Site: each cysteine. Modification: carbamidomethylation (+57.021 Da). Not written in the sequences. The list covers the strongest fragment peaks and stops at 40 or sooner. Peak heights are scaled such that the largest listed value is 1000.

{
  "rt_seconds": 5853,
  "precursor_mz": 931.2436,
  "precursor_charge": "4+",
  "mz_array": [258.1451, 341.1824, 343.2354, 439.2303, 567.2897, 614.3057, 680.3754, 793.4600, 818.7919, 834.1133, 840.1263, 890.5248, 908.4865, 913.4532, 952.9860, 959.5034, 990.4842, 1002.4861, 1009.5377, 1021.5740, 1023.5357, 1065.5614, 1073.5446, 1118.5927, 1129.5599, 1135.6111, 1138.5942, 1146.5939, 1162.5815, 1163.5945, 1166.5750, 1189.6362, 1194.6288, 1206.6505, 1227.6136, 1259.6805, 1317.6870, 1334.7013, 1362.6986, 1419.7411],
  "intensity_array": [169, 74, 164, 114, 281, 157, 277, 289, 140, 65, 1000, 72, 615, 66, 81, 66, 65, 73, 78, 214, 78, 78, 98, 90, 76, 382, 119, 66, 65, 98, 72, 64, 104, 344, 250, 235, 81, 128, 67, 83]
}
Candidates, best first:
1) LSGLTTNVVDIILAHHFGQEELQANLDLIQTYR - fairly confident
PTMs: none; Calculated monoisotopic mass: 3720.9475 Da; Precursor mass error: -0.6 ppm; Share of listed intensity explained: 47%; Bond coverage: 10 of 32; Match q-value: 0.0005; Observed mass: 3720.945 Da
Marked peaks: y(3) = 439.2303, y(4) = 567.2897, y(5) = 680.3754, y(6) = 793.4600, y(7) = 908.4865, y(8) = 1021.5740, y(9) = 1135.6111, y(10) = 1206.6505, y(11) = 1334.7013, b(3) = 258.1451, b(22)(2+) = 1194.6288, y(9)-NH3 = 1118.5927, y(10)-NH3 = 1189.6362, y(11)-NH3 = 1317.6870

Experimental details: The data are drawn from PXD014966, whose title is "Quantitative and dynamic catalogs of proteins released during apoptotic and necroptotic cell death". Sample origin: Homo sapiens. Conditions of this sample: time: 7 h; method: label-free. Digestion protease: trypsin. Fragmentation used: HCD.